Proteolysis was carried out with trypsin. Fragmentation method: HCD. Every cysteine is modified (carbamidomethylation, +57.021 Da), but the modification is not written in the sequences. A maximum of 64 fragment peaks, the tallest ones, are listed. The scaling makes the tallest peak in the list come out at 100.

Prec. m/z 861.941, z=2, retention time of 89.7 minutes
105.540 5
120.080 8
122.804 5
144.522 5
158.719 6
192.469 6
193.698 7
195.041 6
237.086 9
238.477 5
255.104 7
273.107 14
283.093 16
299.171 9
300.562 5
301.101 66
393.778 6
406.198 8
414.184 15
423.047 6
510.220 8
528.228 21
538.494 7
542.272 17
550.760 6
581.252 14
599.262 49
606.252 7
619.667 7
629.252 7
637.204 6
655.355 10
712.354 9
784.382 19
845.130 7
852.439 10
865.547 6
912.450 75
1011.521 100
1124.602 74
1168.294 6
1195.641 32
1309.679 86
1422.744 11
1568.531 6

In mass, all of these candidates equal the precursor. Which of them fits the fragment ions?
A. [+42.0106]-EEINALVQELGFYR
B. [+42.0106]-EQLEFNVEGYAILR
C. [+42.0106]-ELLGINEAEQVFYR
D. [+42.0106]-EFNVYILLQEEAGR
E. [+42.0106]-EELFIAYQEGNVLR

Chosen: A ([+42.0106]-EEINALVQELGFYR).

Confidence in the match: firm, 99%
Interpreted peaks: 120.080 (imm F); 273.107 (a2); 283.093 (b2-H2O); 299.171 (INA internal); 301.101 (b2); 414.184 (b3); 510.220 (b4-H2O); 528.228 (b4); 542.272 (y4); 581.252 (b5-H2O); 599.262 (b5); 655.355 (y5); 712.354 (b6); 784.382 (y6); 912.450 (y7); 1011.521 (y8); 1124.602 (y9); 1195.641 (y10); 1309.679 (y11); 1422.744 (y12)